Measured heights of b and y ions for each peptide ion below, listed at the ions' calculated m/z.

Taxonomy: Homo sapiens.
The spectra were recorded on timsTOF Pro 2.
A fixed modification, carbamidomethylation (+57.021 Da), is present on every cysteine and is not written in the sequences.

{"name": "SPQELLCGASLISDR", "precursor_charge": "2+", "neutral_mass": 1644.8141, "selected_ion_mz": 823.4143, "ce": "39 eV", "peaks": [[313.151, 416, "b_3"], [377.178, 633, "y_3"], [442.193, 999, "b_4"], [490.262, 300, "y_4"], [555.277, 344, "b_5"], [668.361, 150, "b_6"], [690.378, 372, "y_6"], [761.415, 439, "y_7"], [818.437, 344, "y_8"], [828.392, 605, "b_7"], [885.413, 300, "b_8"], [956.451, 228, "b_9"], [978.467, 178, "y_9"], [1091.551, 278, "y_10"], [1156.567, 300, "b_11"], [1204.635, 439, "y_11"]]}

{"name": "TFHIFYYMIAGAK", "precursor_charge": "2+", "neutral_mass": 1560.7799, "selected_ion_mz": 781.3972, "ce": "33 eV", "peaks": [[386.182, 628, "b_3"], [459.293, 646, "y_5"], [499.266, 999, "b_4"], [590.333, 574, "y_6"], [646.335, 796, "b_5"], [753.396, 759, "y_7"], [809.398, 508, "b_6"], [916.460, 562, "y_8"], [972.461, 401, "b_7"], [1063.528, 975, "y_9"], [1103.502, 646, "b_8"], [1176.612, 251, "y_10"], [1216.586, 490, "b_9"]]}

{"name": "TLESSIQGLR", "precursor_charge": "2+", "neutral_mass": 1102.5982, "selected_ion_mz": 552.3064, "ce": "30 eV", "peaks": [[431.214, 147, "b_4"], [473.283, 455, "y_4"], [586.367, 500, "y_5"], [673.399, 723, "y_6"], [760.431, 532, "y_7"], [889.474, 999, "y_8"]]}

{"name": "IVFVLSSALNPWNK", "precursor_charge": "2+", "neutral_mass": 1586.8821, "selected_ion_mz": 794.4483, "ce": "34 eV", "peaks": [[261.156, 763, "y_2"], [360.228, 478, "b_3"], [459.297, 585, "b_4"], [544.288, 999, "y_4"], [572.381, 507, "b_5"], [658.331, 428, "y_5"], [659.413, 392, "b_6"], [746.445, 350, "b_7"], [771.415, 507, "y_6"], [817.482, 428, "b_8"], [842.452, 364, "y_7"], [929.484, 418, "y_8"], [930.566, 375, "b_9"], [1016.516, 407, "y_9"], [1044.609, 407, "b_10"], [1129.600, 414, "y_10"], [1228.668, 225, "y_11"], [1327.741, 535, "b_12"], [1375.737, 225, "y_12"]]}

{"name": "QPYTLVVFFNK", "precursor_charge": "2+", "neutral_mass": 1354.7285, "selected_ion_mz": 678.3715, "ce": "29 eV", "peaks": [[261.156, 760, "y_2"], [555.293, 694, "y_4"], [654.361, 644, "y_5"], [753.429, 555, "y_6"], [801.451, 577, "b_7"], [866.513, 999, "y_7"], [967.561, 627, "y_8"]]}

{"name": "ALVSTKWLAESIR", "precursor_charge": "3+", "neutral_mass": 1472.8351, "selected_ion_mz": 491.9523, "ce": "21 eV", "peaks": [[485.790, 597, "b_9++"], [501.790, 384, "y_8++"], [504.278, 416, "y_4"], [552.314, 493, "y_9++"], [575.315, 610, "y_5"], [595.830, 434, "y_10++"], [600.372, 392, "b_6"], [645.364, 999, "y_11++"], [688.399, 195, "y_6"], [786.451, 192, "b_7"], [874.478, 296, "y_7"], [1002.573, 253, "y_8"]]}

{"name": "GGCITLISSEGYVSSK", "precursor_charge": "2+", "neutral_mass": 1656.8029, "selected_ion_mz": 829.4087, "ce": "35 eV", "peaks": [[234.145, 971, "y_2"], [275.081, 999, "b_3"], [489.213, 623, "b_5"], [602.297, 872, "b_6"], [640.330, 914, "y_6"], [715.381, 978, "b_7"], [856.405, 800, "y_8"], [889.445, 559, "b_9"], [943.437, 177, "y_9"], [1018.487, 609, "b_10"], [1056.521, 369, "y_10"], [1169.605, 744, "y_11"], [1238.572, 333, "b_12"]]}

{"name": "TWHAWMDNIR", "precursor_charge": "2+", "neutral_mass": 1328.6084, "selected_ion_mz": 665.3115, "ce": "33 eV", "peaks": [[288.203, 914, "y_2"], [402.246, 948, "y_3"], [425.193, 589, "b_3"], [496.230, 905, "b_4"], [517.273, 555, "y_4"], [648.313, 999, "y_5"], [682.310, 350, "b_5"], [813.350, 700, "b_6"], [834.393, 905, "y_6"], [905.430, 606, "y_7"], [928.377, 239, "b_7"], [1042.489, 384, "y_8"], [1155.504, 435, "b_9"]]}

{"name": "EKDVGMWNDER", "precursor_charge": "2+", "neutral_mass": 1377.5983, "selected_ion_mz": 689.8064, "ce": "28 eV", "peaks": [[258.145, 864, "b_2"], [304.162, 999, "y_2"], [472.240, 384, "b_4"], [719.311, 711, "y_5"], [850.351, 954, "y_6"], [907.373, 416, "y_7"], [960.424, 224, "b_8"], [1006.441, 672, "y_8"], [1075.451, 532, "b_9"], [1121.468, 250, "y_9"]]}